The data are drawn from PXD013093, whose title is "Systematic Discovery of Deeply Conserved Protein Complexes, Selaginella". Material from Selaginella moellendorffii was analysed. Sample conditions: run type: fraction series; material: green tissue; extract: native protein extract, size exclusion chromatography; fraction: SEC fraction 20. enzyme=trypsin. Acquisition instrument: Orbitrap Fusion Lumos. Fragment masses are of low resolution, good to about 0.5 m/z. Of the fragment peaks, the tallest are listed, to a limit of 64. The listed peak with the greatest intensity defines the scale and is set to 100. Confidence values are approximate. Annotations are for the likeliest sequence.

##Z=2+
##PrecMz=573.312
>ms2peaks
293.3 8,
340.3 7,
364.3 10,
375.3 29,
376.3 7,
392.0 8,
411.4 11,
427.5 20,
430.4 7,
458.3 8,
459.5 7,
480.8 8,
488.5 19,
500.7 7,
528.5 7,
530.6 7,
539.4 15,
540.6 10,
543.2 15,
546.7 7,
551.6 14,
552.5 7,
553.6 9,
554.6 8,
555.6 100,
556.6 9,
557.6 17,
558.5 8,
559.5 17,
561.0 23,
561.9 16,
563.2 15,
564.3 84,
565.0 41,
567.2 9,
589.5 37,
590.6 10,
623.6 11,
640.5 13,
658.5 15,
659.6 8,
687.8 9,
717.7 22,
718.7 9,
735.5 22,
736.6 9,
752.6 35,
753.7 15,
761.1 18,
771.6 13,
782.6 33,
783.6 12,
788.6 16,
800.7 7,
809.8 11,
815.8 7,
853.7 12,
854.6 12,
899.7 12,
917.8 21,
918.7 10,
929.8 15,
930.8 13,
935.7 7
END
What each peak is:
p-H2O²⁺: 564.3
y5: 589.5
y3: 375.3
y6: 717.7
y8: 917.8
y4: 488.5
b5: 557.6
y7: 788.6
b6: 658.5
b5-H2O: 539.4
b6-H2O: 640.5
b7 or y7-NH3: 771.6
b8-H2O: 854.6
b4-H2O: 411.4
y5 M+1: 590.6
y8 M+1: 918.7
y6 M+1: 718.7
b5 M+1: 558.5
b6 M+1: 659.6
b3-H2O: 340.3
y3 M+1: 376.3
Candidates, best first: {"EVEAQTLTVR": "99%"}
Modified residues: none; Share of listed intensity explained: 37%; Measured neutral mass: 1144.609 Da; Residues the ladder does not order: E1-V2, T8-R10